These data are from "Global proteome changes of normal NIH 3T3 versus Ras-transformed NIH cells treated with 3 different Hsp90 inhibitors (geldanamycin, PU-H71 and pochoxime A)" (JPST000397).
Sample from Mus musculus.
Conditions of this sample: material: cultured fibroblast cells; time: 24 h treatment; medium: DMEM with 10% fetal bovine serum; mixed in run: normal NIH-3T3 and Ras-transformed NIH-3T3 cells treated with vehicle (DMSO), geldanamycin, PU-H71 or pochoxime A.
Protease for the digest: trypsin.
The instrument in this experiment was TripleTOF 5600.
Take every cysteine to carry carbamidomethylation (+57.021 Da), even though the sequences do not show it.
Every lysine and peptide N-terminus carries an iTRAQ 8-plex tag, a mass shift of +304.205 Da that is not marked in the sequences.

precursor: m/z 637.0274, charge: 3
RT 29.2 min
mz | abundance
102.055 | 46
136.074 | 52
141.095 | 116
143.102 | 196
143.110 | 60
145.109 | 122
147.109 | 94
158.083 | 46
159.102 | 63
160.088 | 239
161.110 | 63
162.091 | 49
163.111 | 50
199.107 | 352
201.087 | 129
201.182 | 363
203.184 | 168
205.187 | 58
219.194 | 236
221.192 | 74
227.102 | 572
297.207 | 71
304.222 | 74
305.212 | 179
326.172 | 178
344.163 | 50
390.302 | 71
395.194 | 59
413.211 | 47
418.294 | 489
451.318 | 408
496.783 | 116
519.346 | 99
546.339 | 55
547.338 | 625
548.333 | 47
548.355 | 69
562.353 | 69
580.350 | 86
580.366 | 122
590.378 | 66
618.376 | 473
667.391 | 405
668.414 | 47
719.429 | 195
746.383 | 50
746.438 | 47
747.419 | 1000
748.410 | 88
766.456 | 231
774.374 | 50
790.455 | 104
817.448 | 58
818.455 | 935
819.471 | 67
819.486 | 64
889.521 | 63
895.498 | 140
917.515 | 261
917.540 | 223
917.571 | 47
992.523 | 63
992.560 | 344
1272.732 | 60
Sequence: LEAEAVPEVSEK (very strong)
Modifications: only the fixed ones; Calculated monoisotopic mass: 1908.0665 Da; Mass error: -3.2 ppm; Matched intensity: 67%; Backbone bonds with an ion: 11 of 11; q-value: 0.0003; Source protein: Glutaredoxin-3 (Glrx3, Q9CQM9); Location: 70-81; Organism: Mus musculus; Order not fixed by the main ion series: none
Fragment annotation:
* 102.06 = Imm-E
* 199.11 = int. PE-CO
* 201.09 = int. EA
* 227.10 = int. PE
* 305.21 = whole tag
* 326.17 = int. VPE
* 390.30 = a1
* 418.29 = b1
* 451.32 = y1
* 496.78 = y6^2
* 519.35 = a2
* 547.34 = b2
* 562.35 = y2-H2O
* 580.37 = y2
* 590.38 = a3
* 618.38 = b3
* 667.39 = y3
* 746.38 = y11^2
* 747.42 = b4
* 766.46 = y4
* 790.46 = a5
* 818.46 = b5
* 895.50 = y5
* 917.52 = b6
* 992.56 = y6